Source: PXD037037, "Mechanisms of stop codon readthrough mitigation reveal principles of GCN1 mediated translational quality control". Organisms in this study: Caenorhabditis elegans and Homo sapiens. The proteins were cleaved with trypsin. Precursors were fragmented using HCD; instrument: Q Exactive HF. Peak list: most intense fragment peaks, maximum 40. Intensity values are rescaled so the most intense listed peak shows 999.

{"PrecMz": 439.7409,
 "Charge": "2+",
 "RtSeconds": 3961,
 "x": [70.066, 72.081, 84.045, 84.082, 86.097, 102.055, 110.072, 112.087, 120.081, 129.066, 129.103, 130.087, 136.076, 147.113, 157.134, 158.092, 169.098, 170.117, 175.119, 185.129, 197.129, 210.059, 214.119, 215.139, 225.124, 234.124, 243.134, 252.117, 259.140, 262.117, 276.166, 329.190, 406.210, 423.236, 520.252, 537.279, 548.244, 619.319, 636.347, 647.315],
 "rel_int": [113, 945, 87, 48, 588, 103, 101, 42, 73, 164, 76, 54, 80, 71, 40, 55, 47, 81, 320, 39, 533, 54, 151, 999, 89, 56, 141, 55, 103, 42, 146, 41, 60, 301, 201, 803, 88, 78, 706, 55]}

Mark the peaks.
{"72.081": "imm(V)", "84.045": "imm(E-H2O)", "86.097": "imm(L/I)", "102.055": "a1", "112.087": "imm(R-NH3)", "120.081": "imm(F)", "158.092": "y1-NH3", "175.119": "y1", "214.119": "internal VN", "215.139": "a2", "225.124": "b2-H2O", "234.124": "internal NF-CO", "243.134": "b2", "259.140": "y2-NH3", "262.117": "internal NF", "276.166": "y2", "406.210": "y3-NH3", "423.236": "y3", "520.252": "y4-NH3", "537.279": "y4", "619.319": "y5-NH3", "636.347": "y5"}

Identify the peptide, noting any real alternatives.
EIVNFTR (confidence 99%)

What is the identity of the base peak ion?
m/z 215.139, ion a2, the first 2 residues (EI), charge 1+, minus CO.

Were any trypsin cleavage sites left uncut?
None.

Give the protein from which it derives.
Saposin B-type domain-containing protein (spp-13, O17387, Caenorhabditis elegans), residues 58 to 64.